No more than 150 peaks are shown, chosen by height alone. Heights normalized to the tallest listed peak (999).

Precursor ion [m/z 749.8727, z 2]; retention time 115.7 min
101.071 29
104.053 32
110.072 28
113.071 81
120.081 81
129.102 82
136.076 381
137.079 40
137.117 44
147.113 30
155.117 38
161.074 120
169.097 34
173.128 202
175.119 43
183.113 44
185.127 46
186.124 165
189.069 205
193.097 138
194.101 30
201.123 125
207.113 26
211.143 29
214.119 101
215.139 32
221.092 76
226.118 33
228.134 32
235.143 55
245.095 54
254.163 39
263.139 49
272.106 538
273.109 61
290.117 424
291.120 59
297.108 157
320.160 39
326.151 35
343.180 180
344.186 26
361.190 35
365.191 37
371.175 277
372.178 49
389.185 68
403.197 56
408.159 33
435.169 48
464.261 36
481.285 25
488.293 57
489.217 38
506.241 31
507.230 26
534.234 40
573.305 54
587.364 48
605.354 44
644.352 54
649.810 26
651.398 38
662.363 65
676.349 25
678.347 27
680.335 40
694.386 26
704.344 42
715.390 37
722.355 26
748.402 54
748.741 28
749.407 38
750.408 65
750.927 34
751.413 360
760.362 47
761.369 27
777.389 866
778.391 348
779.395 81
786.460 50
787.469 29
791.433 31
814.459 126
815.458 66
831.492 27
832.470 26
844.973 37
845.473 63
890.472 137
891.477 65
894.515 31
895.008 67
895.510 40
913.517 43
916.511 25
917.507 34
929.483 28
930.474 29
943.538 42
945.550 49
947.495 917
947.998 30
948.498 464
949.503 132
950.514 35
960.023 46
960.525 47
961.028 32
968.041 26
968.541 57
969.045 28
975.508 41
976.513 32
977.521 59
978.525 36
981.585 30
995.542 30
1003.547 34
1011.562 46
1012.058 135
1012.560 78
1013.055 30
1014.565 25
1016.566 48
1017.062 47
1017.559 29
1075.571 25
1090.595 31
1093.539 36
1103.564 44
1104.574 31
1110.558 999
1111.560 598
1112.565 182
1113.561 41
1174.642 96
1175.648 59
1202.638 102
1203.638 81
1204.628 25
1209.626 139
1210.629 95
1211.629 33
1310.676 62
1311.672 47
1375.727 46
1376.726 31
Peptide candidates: {"GMTVYGLPRQVYD": "almost certain"}
Molecular formula: C67H103N17O20S
Backbone bonds with an ion: 10 of 12
Protein: Calponin-1 (CNN1, P51911)
Species: Homo sapiens
Order not shown by the fragments: G1-M2, Y12-D13
Marked peaks:
297.108 → y2
680.335 → y5
777.389 → y6
890.472 → y7
947.495 → y8
1110.558 → y9
1209.626 → y10
1310.676 → y11
189.069 → b2
290.117 → b3
389.185 → b4
722.355 → b7
975.508 → b9
1103.564 → b10
1202.638 → b11
760.362 → y6-NH3
929.483 → y8-H2O
930.474 → y8-NH3
1093.539 → y9-NH3
272.106 → b3-H2O
371.175 → b4-H2O
534.234 → b5-H2O
704.344 → b7-H2O
161.074 → a2
361.190 → a4
1075.571 → a10
1174.642 → a11
173.128 → internal TV-CO
183.113 → internal TV-H2O
193.097 → internal YG-CO
201.123 → internal TV
211.143 → internal LP
221.092 → internal YG
228.134 → internal QV
235.143 → internal VY-CO
254.163 → internal PR
263.139 → internal VY
320.160 → internal VYG
481.285 → internal PRQV
644.352 → internal PRQVY
101.071 → imm Q
104.053 → imm M
136.076 → imm Y
137.079 → imm Y 13C
194.101 → internal YG-CO 13C
273.109 → b3-H2O 13C
291.120 → b3 13C
372.178 → b4-H2O 13C
761.369 → y6-NH3 13C
778.391 → y6 13C
779.395 → y6 13C2
891.477 → y7 13C
948.498 → y8 13C
949.503 → y8 13C2
950.514 → y8 13C3
976.513 → b9 13C
1104.574 → b10 13C
1111.560 → y9 13C
1112.565 → y9 13C2
1113.561 → y9 13C3
1175.648 → a11 13C
1203.638 → b11 13C
1210.629 → y10 13C
1211.629 → y10 13C2
1311.672 → y11 13C

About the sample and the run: Sample from Homo sapiens. The sample: material: FFPE prostate tissue; extract: whole cell protein extract; method: super-SILAC spike-in, SAX fractionation, Q Exactive. The spectra were recorded with HCD fragmentation.